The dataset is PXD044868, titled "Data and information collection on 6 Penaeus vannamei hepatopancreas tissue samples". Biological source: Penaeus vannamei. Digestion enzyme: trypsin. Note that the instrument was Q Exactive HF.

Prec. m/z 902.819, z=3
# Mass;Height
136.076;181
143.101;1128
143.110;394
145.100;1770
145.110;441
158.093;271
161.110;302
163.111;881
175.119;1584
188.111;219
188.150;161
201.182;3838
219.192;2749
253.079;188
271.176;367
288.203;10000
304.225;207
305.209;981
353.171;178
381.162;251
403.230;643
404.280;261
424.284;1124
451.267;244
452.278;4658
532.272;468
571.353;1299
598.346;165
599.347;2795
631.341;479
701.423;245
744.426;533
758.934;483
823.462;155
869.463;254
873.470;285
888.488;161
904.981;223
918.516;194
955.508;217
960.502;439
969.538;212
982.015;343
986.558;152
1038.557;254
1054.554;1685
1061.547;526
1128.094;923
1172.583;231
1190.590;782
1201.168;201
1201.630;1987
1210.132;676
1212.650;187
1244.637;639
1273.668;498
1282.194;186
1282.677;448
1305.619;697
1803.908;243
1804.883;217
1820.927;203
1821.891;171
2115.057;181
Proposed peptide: (itraq8)-FFPTTAK(itraq8)DETSELVEDLR (0.99)
Modified residues: an iTRAQ 8-plex tag on the N-terminus and an iTRAQ 8-plex tag on K7; Chemical formula: C107[13C]14H192N28[15N]2O39; Monoisotopic mass: 2705.4373 Da; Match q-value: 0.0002; From protein: Peptidase M13 N-terminal domain-containing protein (C7M84_011757, A0A423T0G7); Protein positions: 690-707; Stretches of unproven order: P3-T4
Labelled peaks: y2 at 288.203; b1 at 452.278; b2 at 599.347; y16^2+ at 1054.554; y1 at 175.119; a2 at 571.353; a1 at 424.284; y17^2+ at 1128.094; y10 at 1190.590; y11 at 1305.619; b16^2+ at 1210.132; y3 at 403.230; y6 at 744.426; y9 at 1061.547; b8^2+ at 758.934; y5 at 631.341; y4 at 532.272; y8 at 960.502; y2-NH3 at 271.176; b12^2+ at 982.015; y7 at 873.470; y1-NH3 at 158.093; y12^2+ at 869.463; b13^2+ at 1038.557; b7^2+ at 701.423; y10-H2O at 1172.583; y13^2+ at 904.981; y14^2+ at 955.508; b6 at 969.538; PTTAK(itraq8)D internal at 918.516; b9^2+ at 823.462